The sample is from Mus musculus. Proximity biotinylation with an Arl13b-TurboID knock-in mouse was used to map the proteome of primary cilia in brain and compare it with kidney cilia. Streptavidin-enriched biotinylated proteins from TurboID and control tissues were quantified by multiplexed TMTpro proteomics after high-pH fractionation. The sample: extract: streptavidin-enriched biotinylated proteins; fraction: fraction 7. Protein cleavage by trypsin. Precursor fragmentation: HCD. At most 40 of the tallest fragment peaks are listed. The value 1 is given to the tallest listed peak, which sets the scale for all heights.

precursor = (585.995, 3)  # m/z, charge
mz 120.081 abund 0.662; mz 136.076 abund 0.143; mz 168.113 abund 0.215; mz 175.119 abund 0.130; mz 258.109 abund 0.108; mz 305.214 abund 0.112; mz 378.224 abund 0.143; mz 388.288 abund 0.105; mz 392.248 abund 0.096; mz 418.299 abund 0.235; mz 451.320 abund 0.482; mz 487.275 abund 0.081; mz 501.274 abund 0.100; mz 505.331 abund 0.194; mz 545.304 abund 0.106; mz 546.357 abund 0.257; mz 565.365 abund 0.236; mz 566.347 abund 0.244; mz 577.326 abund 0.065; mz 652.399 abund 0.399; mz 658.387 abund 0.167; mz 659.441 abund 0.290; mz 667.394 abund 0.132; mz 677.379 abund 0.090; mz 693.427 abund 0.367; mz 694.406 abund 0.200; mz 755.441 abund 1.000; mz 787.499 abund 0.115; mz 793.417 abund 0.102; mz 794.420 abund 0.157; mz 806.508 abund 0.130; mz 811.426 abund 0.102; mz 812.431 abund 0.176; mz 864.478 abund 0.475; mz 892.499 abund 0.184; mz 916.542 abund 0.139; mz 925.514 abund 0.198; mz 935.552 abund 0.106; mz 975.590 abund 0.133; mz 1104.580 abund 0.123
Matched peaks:
- y1 +R, 175.12
- y4 +LQE, 545.30
- y5 +L, 658.39
- y6 +P, 755.44
- y6(2+), 378.22
- y7 +H, 892.50
- y9 +PD, 1104.58
- b1 +[TMTpro]-S, 392.25
- b2 +L, 505.33
- b3 +F, 652.40
- b5 +PD, 864.48
- b6(2+) +H, 501.27
- int. QE, 258.11
- immonium F, 120.08
- cleaved tag, 305.21
Best match: [TMTpro]-SLFPDHPLLQER
Confidence in the match: firm, 99%
Modifications: a TMTpro tag on the N-terminus; Bond coverage: 8 of 11; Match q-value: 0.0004; Protein match: 6-phosphogluconolactonase (Pgls, Q9CQ60); Protein positions: 157-168; Species: Mus musculus; Peptide ends: one end was not made by the enzyme; Stretches of unproven order: P4-D5, L9-E11